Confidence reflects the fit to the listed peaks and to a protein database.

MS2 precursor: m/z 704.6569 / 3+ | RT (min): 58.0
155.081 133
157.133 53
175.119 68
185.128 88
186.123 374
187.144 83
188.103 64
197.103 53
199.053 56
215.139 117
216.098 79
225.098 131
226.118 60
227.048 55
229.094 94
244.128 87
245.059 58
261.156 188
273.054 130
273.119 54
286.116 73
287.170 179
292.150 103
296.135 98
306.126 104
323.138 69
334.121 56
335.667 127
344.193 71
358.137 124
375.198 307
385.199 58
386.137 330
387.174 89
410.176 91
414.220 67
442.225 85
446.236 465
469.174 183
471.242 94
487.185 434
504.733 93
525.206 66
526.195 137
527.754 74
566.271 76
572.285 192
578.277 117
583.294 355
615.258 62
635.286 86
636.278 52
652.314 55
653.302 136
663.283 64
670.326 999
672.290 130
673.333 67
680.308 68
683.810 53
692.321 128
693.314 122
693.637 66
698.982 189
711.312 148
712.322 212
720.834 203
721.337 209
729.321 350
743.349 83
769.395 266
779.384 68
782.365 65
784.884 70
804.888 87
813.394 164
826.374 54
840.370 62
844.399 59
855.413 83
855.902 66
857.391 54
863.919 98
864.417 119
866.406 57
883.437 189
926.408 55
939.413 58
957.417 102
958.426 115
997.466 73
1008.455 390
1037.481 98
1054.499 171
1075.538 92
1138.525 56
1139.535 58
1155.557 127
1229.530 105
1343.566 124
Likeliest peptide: C[+39.9949]ELTGKGPMTGNNVSHANNK (0.75)
Measured neutral mass: 2110.949 Da
Fragment matches: 155.081 is internal GP; 186.123 is internal GK; 187.144 is internal LT-CO; 188.103 is y3²⁺; 197.103 is internal SH-CO; 215.139 is internal LT; 225.098 is internal SH; 229.094 is internal NN; 244.128 is y2-NH3; 245.059 is a2; 261.156 is y2; 273.054 is b2; 273.119 is internal TGN; 286.116 is internal GNN; 287.170 is internal TGK; 292.150 is y5²⁺; 296.135 is internal SHA; 335.667 is y6²⁺; 344.193 is internal TGKG; 375.198 is y3; 385.199 is y7²⁺; 386.137 is b3; 410.176 is internal SHAN; 414.220 is internal KGPM; 442.225 is y8²⁺; 446.236 is y4; 469.174 is b4-H2O; 487.185 is b4; 526.195 is b5-H2O; 527.754 is y10²⁺; 566.271 is y5-NH3; 578.277 is y11²⁺; 583.294 is y5; 615.258 is internal PMTGNN; 635.286 is y12-NH3²⁺; 652.314 is y6-H2O; 653.302 is y6-NH3; 663.283 is b13-H2O²⁺; 670.326 is y6; 683.810 is y13-NH3²⁺; 692.321 is y13²⁺; 698.982 is parent-NH3³⁺; 711.312 is b7-H2O; 712.322 is y14-NH3²⁺; 720.834 is y14²⁺; 721.337 is y14²⁺ iso1; 729.321 is b7; 769.395 is y7; 784.884 is y15²⁺; 804.888 is y16-NH3²⁺; 813.394 is y16²⁺; 826.374 is b8; 863.919 is y17²⁺; 864.417 is y17²⁺ iso1; 866.406 is y8-NH3; 883.437 is y8; 926.408 is b18²⁺; 939.413 is b9-H2O; 957.417 is b9; 958.426 is b9 iso1; 1037.481 is y10-NH3; 1054.499 is y10; 1138.525 is y11-NH3; 1139.535 is y11-NH3 iso1; 1155.557 is y11; 1229.530 is b12; 1343.566 is b13

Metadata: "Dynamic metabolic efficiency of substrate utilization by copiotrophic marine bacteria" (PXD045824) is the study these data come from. Organisms in this study: Alteromonas macleodii and Ruegeria pomeroyi DSS-3. Protein cleavage by trypsin. The spectra were recorded on Orbitrap Fusion.